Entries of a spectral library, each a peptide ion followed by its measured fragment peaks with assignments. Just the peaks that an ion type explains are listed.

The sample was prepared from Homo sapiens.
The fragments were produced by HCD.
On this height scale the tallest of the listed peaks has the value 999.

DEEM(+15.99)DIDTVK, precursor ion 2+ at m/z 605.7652
129.103,"290" y1-H2O
130.087,"159" y1-NH3
147.113,"383" y1
201.124,"41" internal TV
217.083,"999" a2
245.078,"718" b2
246.182,"159" y2
259.075,"61" internal EM(+15.99)-H2O
277.085,"59" internal EM(+15.99)
347.231,"284" y3
374.118,"242" b3
444.254,"62" y4-H2O
462.258,"535" y4
503.145,"47" b4-H2O
573.762,"89" precursor-CH4SO²⁺
575.344,"289" y5
636.189,"84" b5
690.371,"813" y6
773.414,"294" y7-CH4SO
837.411,"399" y7
902.456,"227" y8-CH4SO
948.443,"90" y8-H2O
966.451,"441" y8
ID confidence: near certain

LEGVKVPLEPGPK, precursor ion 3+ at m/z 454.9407
127.088,"27" internal PG-CO
129.103,"776" y1-H2O
130.087,"61" y1-NH3
147.114,"100" y1
155.083,"69" internal PG
183.151,"125" internal PL-CO
197.130,"79" internal VP
211.146,"25" internal PL
215.141,"463" a2
226.157,"67" y2-H2O
228.172,"72" internal VK
243.136,"153" b2
244.167,"110" y2
285.194,"34" internal GVK
300.158,"29" b3
301.190,"104" y3
340.192,"24" internal PLE
369.216,"23" y7²⁺
380.232,"63" y4-H2O
384.263,"306" internal GVKV
398.242,"909" y4
509.277,"91" y5-H2O
527.290,"75" y5
640.368,"63" y6
737.424,"999" y7
836.498,"154" y8
ID confidence: near certain

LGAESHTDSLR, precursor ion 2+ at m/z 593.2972
101.072,"224" internal GA-CO
102.056,"169" immonium E
110.072,"546" immonium H
129.066,"183" internal GA
143.118,"121" a2
171.113,"519" b2
173.092,"129" internal AE-CO
173.129,"339" internal SL-CO
175.119,"785" y1
183.113,"302" internal SL-H2O
201.087,"124" internal AE
201.124,"216" internal SL
242.150,"341" b3
364.689,"283" y6²⁺
375.236,"398" y3
399.199,"134" y7-H2O²⁺
408.205,"429" y7²⁺
463.721,"258" y8-H2O²⁺
472.726,"203" y8²⁺
490.266,"224" y4
508.245,"448" y9²⁺
527.751,"256" y10-H2O²⁺
536.755,"999" y10²⁺
584.292,"338" precursor-H2O²⁺
591.311,"617" y5
728.370,"606" y6
797.390,"124" y7-H2O
815.402,"798" y7
944.443,"278" y8
1015.486,"154" y9
1072.507,"227" y10
ID confidence: near certain

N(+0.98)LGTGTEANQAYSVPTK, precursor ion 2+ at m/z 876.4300
147.113,"42" y1
159.076,"42" internal GT
201.123,"96" a2
229.118,"75" b2
248.162,"54" y2
327.201,"36" y3-H2O
345.215,"999" y3
387.188,"45" b4
444.210,"46" b5
444.279,"153" y4
531.315,"80" y5
694.378,"49" y6
765.410,"62" y7
1078.554,"168" y10
1207.607,"59" y11
1365.655,"56" y13
ID confidence: near certain